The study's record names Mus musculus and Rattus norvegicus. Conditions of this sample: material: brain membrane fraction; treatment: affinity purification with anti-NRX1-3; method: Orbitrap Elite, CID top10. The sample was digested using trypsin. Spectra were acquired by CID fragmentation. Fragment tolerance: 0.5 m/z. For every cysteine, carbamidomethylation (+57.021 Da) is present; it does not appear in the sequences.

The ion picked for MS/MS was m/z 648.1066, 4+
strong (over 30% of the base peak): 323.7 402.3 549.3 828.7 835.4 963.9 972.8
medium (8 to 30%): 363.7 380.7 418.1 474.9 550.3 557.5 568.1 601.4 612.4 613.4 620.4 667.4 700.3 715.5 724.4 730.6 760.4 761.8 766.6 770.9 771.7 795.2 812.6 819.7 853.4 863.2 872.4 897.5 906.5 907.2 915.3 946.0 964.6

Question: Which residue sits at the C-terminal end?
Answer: That is arginine (R).

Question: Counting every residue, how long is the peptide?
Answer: A total of 24 residues.

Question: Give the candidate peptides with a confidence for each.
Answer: SPNGLVVVSIFIKVSDSSNPFLNR
How sure: very strong, 99%

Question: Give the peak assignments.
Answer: 323.7 y5^2+; 972.8 b19^2+; 549.3 y4; 402.3 y3; 828.7 b16^2+; 667.4 b7; 812.6 y14^2+; 760.4 y6; 906.5 b18-H2O^2+; 819.7 b16-H2O^2+; 766.6 b8; 380.7 y6^2+; 863.2 b17-H2O^2+; 770.9 b15^2+; 853.4 b9